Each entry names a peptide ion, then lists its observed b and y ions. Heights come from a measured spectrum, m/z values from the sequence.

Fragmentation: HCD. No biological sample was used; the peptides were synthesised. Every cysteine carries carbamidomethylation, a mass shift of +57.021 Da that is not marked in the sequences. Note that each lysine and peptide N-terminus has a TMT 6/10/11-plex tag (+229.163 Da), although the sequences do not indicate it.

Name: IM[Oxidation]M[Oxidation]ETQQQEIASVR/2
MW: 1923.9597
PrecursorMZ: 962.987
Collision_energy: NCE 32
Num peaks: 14
175.119 699 y1
274.187 100 y2
343.254 999 b1
361.219 200 y3
432.257 300 y4
490.290 200 b2
545.341 500 y5
674.383 200 y6
802.442 200 y7
995.474 200 b6
1058.559 300 y9
1123.532 100 b7
1159.607 400 y10
1288.649 200 y11

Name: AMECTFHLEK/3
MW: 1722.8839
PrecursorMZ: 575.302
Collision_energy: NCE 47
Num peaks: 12
301.207 626 b1
376.276 758 y1
378.234 66 y4++
432.248 768 b2
505.318 988 y2
561.290 999 b3
618.402 823 y3
721.321 648 b4
755.461 132 y4
822.369 439 b5
902.530 22 y5
969.437 176 b6

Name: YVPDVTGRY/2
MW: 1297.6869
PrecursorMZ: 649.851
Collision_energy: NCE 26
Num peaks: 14
182.081 20 y1
393.234 360 b1
395.204 20 y3
492.302 559 b2
496.251 30 y4
559.314 290 b8++
595.320 929 y5
704.382 999 b4
710.347 20 y6
803.450 220 b5
807.400 649 y7
904.498 100 b6
906.468 250 y8
961.519 50 b7

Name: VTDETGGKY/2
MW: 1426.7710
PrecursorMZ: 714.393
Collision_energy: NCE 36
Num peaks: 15
182.081 80 y1
329.239 649 b1
430.286 200 b2
545.313 999 b3
596.361 170 y3
623.856 450 b8++
653.382 450 y4
674.356 400 b4
754.430 440 y5
775.404 270 b5
832.425 100 b6
883.472 879 y6
889.446 160 b7
998.499 330 y7
1099.547 969 y8

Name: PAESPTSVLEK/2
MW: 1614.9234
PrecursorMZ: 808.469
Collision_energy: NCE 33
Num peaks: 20
327.223 40 b1
376.276 999 y1
398.260 490 b2
505.318 380 y2
527.303 949 b3
614.335 589 b4
618.402 380 y3
711.387 10 b5
717.471 100 y4
804.503 120 y5
812.435 70 b6
899.467 130 b7
905.551 40 y6
998.536 150 b8
1002.603 400 y7
1089.635 250 y8
1111.620 110 b9
1218.678 70 y9
1240.662 90 b10
1289.715 30 y10

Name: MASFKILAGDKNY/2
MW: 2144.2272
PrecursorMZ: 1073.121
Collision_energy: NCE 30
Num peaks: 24
361.211 160 b1
432.248 190 b2
519.280 140 b3
625.391 80 b7++
653.382 999 y3
660.909 50 b8++
666.348 80 b4
746.934 230 b10++
768.409 60 y4
813.985 60 y10++
825.430 290 y5
857.501 140 y11++
893.019 120 y12++
896.468 290 y6
925.562 200 b11++
982.584 430 b12++
1009.552 280 y7
1023.606 250 b5
1122.636 150 y8
1136.690 250 b6
1249.774 180 b7
1320.811 150 b8
1479.894 60 y9
1492.860 240 b10

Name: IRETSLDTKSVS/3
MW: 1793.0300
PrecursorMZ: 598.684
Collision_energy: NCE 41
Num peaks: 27
106.050 20 y1
205.118 30 y2
250.181 100 b2++
314.703 40 b3++
325.208 10 y4++
343.254 70 b1
365.226 30 b4++
408.742 90 b5++
465.285 60 b6++
499.355 30 b2
522.798 999 b7++
573.322 70 b8++
649.408 140 y4
726.399 30 y11++
729.446 90 b4
750.456 360 y5
751.951 130 b9++
795.467 90 b10++
816.478 70 b5
865.483 190 y6
929.562 70 b6
978.567 50 y7
1044.589 400 b7
1065.599 50 y8
1145.636 130 b8
1166.647 40 y9
1295.689 20 y10

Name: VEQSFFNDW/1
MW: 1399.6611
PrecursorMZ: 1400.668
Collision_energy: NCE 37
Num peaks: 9
320.124 50 y2
329.239 689 b1
458.281 999 b2
586.340 839 b3
673.372 929 b4
820.440 390 b5
967.509 130 b6
1081.552 120 b7
1196.578 180 b8

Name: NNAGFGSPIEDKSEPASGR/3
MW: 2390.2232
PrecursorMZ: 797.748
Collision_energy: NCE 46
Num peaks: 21
175.119 579 y1
232.140 160 y2
244.135 20 y5++
319.172 140 y3
344.213 939 b1
390.210 70 y4
458.256 999 b2
487.262 799 y5
529.293 450 b3
530.801 20 y8++
586.315 839 b4
588.315 40 y9++
616.305 40 y6
703.337 60 y7
733.383 160 b5
790.405 230 b6
801.420 10 y13++
877.437 80 b7
888.470 10 b13++
903.465 60 y15++
1060.595 30 y8

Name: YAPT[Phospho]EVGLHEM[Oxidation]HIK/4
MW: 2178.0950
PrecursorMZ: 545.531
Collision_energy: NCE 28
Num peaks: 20
245.184 30 y2++
313.713 70 y3++
347.190 90 y6+++
376.276 609 y1
384.885 30 y7+++
393.234 90 b1
403.892 270 y8+++
436.915 290 y9+++
451.752 80 y5++
464.271 769 b2
479.929 30 y10+++
489.360 240 y2
520.281 430 y6++
564.255 20 b12+++
576.823 140 y7++
605.334 999 y8++
626.419 70 y3
654.868 430 y9++
719.390 80 y10++
871.380 80 b5

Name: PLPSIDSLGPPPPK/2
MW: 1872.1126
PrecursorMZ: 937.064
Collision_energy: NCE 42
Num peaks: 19
327.223 110 b1
376.276 529 y1
440.307 999 b2
473.328 420 y2
511.316 20 y8++
537.360 20 b3
570.381 609 y3
624.392 190 b4
667.434 410 y4
737.476 70 b5
764.487 140 y5
821.508 80 y6
852.503 270 b6
934.592 10 y7
939.535 200 b7
1021.624 10 y8
1052.619 60 b8
1109.640 220 b9
1206.693 20 b10

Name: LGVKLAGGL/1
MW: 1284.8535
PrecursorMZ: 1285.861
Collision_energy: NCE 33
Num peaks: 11
343.254 130 b1
400.276 120 b2
499.344 230 b3
787.524 340 y6
856.602 999 b4
886.592 70 y7
943.614 430 y8
969.686 789 b5
1040.723 659 b6
1097.745 240 b7
1154.766 210 b8

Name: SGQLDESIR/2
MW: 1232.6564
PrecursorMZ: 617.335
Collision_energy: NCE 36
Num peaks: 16
175.119 999 y1
288.203 90 y2
317.202 180 b1
374.224 90 b2
375.235 380 y3
430.727 30 y7++
502.282 320 b3
504.278 839 y4
615.366 160 b4
619.305 70 y5
730.393 589 b5
732.389 260 y6
859.436 140 b6
860.447 360 y7
917.469 60 y8
946.468 120 b7